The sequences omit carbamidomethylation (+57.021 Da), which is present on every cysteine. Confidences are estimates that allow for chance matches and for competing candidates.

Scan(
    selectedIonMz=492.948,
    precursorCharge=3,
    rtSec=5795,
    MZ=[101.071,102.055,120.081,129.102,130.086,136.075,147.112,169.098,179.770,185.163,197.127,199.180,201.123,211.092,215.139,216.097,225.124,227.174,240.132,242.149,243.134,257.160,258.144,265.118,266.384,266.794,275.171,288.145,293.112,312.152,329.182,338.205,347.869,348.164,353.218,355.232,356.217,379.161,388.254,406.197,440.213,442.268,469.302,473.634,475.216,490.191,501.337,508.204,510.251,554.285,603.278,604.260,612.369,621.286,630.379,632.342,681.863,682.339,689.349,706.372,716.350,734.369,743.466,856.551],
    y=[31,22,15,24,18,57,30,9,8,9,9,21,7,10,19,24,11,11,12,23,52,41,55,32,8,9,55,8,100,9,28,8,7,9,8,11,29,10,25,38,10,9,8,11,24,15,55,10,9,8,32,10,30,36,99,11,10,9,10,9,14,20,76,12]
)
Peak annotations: imm(Q) at 101.071 | imm(E) at 102.055 | y1-18 at 129.102 | y1-17 at 130.086 | imm(Y) at 136.075 | y1 at 147.112 | internal-LL-28 at 199.180 | internal-IS at 201.123 | internal-EI-28 at 215.139 | internal-SQ at 216.097 | internal-EI-18 at 225.124 | internal-LL at 227.174 | internal-QL at 242.149 | internal-EI at 243.134 | y2-18 at 257.160 | y2-17 at 258.144 | a2 at 265.118 | y2 at 275.171 | b2 at 293.112 | internal-ISQ at 329.182 | internal-LLE-18 at 338.205 | internal-QLL at 355.232 | internal-LLE at 356.217 | y3 at 388.254 | b3 at 406.197 | internal-ISQL at 442.268 | internal-LLEL at 469.302 | b4-18 at 475.216 | y4 at 501.337 | b5-18 at 603.278 | b5-17 at 604.260 | y5-18 at 612.369 | b5 at 621.286 | y5 at 630.379 | a6 at 706.372 | b6 at 734.369 | y6 at 743.466 | y7 at 856.551
Interpretation: YEISQLLELIQK [near certain, 99%]
Mods: none | Formula: C68H113N15O21 | Calculated monoisotopic mass: 1475.8235 Da | Taxon: Marchantia polymorpha | Observed mass: 1475.822 Da

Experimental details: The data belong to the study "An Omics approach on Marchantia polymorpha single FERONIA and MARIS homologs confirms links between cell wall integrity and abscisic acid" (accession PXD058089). Organism of origin: Marchantia polymorpha. Sample conditions: run type: fraction series; material: thallus with rhizoids; pooled conditions: Tak-1, Tak-2, Mpfer-1, Mpmri-1; extract: strong cation exchange fractionation; fraction: SCX fraction 8. Cleaved with trypsin. Acquisition details: instrument Q Exactive Plus, fragmentation HCD.